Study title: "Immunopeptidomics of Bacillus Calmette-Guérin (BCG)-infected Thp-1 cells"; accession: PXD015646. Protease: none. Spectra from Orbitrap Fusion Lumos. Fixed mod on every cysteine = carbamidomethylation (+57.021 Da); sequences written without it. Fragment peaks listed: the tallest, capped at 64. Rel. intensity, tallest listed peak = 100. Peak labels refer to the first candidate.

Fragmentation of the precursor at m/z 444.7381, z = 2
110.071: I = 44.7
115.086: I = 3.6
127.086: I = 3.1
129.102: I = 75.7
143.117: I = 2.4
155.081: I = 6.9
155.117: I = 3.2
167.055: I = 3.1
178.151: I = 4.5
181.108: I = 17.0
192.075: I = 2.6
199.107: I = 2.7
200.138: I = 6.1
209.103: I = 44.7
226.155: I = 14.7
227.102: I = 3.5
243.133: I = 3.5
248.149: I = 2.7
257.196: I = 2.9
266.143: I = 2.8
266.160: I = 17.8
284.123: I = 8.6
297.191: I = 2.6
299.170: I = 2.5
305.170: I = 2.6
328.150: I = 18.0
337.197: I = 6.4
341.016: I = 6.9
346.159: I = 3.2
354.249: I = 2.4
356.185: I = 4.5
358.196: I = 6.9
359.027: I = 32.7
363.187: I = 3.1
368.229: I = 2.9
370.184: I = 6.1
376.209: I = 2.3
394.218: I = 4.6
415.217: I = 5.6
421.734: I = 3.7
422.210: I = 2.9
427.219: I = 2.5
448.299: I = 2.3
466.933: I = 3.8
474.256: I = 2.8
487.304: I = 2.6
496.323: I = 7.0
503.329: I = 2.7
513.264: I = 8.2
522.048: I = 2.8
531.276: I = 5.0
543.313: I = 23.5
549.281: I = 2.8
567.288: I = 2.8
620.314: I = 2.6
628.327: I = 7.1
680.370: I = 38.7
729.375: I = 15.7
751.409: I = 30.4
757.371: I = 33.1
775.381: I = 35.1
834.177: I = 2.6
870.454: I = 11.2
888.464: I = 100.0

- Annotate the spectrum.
  y3 358.20; y4 415.22; y5 543.31; y6 680.37; y7 751.41; y7^2 376.21; b2 209.10; b3 346.16; b4 474.26; b5 531.28; b5^2 266.14; b6 628.33; b7 757.37; y2-H2O 243.13; b3-H2O 328.15; b5-H2O 513.26; b7-H2O^2 370.18; a2 181.11; a7 729.38; precursor 888.46; GP-CO internal 127.09; GP internal 155.08; PE-CO internal 199.11; PE internal 227.10; HK internal 266.16; GPE internal 284.12; AHK internal 337.20; AHKG internal 394.22; immonium H 110.07

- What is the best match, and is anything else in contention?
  {"HAHKGPEL": "99%"}

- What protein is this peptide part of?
  Uncharacterized protein SLC67A1-AS (SLC67A1-AS, Q8N1D0, Homo sapiens), residues 204 to 211.